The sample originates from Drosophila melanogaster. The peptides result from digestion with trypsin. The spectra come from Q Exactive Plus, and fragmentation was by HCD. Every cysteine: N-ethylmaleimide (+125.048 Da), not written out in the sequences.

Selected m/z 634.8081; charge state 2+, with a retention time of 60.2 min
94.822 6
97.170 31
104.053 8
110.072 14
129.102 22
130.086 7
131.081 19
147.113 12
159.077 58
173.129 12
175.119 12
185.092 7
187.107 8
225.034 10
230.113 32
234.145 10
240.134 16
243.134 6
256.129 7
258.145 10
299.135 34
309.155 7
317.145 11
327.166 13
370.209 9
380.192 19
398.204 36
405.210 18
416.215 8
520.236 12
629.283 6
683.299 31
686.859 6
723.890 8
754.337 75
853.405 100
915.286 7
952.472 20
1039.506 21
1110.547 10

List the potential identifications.
SAASVVAYDGNSK - 99%

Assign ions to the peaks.
* 129.10 = y(1)-H2O
* 130.09 = y(1)-NH3
* 131.08 = a(2)
* 147.11 = y(1)
* 159.08 = b(2)
* 187.11 = SV internal
* 230.11 = b(3)
* 234.15 = y(2)
* 240.13 = ASV-H2O internal
* 258.15 = ASV internal
* 299.14 = b(4)-H2O
* 317.15 = b(4)
* 398.20 = b(5)-H2O
* 405.21 = y(4)
* 416.22 = b(5)
* 520.24 = y(5)
* 683.30 = y(6)
* 754.34 = y(7)
* 853.41 = y(8)
* 952.47 = y(9)
* 1039.51 = y(10)
* 1110.55 = y(11)

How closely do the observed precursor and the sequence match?
The m/z calculates to 634.8095, so the error is -2.2 ppm.

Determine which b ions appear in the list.
b2, b3, b4 and b5.

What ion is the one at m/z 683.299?
The signal at m/z 683.299 corresponds to y(6), namely the last 6 residues (YDGNSK), charge 1+.

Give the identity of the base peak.
m/z 853.405, ion y(8), the last 8 residues (VAYDGNSK), charge 1+.